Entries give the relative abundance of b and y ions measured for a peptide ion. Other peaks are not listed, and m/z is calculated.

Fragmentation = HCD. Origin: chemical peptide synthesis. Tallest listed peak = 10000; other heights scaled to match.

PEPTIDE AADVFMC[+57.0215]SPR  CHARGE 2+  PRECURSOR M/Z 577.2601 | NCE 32
- [143.081,1885] [b2]
- [175.119,473] [y1]
- [258.108,6572] [b3]
- [272.172,659] [y2]
- [357.177,817] [b4]
- [359.204,897] [y3]
- [399.175,264] [y6++]
- [448.710,137] [y7++]
- [504.245,296] [b5]
- [519.234,2769] [y4]
- [650.275,4924] [y5]
- [797.343,10000] [y6]
- [896.412,1810] [y7]
- [1011.439,2485] [y8]
- [1082.476,131] [y9]

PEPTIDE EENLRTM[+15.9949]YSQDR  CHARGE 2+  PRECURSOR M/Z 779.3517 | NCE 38
- [175.119,10000] [y1]
- [259.092,1573] [b2]
- [290.146,591] [y2]
- [373.135,1888] [b3]
- [418.204,760] [y3]
- [486.219,379] [b4]
- [505.237,1788] [y4]
- [642.321,1479] [b5]
- [650.309,432] [y10++]
- [668.300,1942] [y5]
- [714.830,178] [y11++]
- [743.368,218] [b6]
- [815.335,217] [y6]
- [890.404,221] [b7]
- [916.383,614] [y7]

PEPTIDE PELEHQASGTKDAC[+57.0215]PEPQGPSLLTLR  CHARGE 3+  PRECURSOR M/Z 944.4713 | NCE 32
- [175.119,1798] [y1]
- [227.103,4707] [b2]
- [340.187,1528] [b3]
- [389.251,717] [y3]
- [469.229,1188] [b4]
- [502.335,682] [y4]
- [541.322,4321] [y10++]
- [606.288,1991] [b5]
- [647.307,1074] [b12++]
- [654.370,546] [y12++]
- [682.826,1410] [b13++]
- [734.347,1871] [b6]
- [762.841,1740] [b14++]
- [799.504,1803] [y7]
- [805.384,2255] [b7]
- [856.525,4531] [y8]
- [875.889,1411] [b16++]
- [892.416,648] [b8]
- [949.437,823] [b9]
- [984.584,1183] [y9]
- [1049.533,695] [y20++]
- [1050.485,1471] [b10]
- [1081.636,10000] [y10]
- [1210.679,887] [y11]
- [1307.732,5283] [y12]
- [1364.644,796] [b13]
- [1524.675,614] [b14]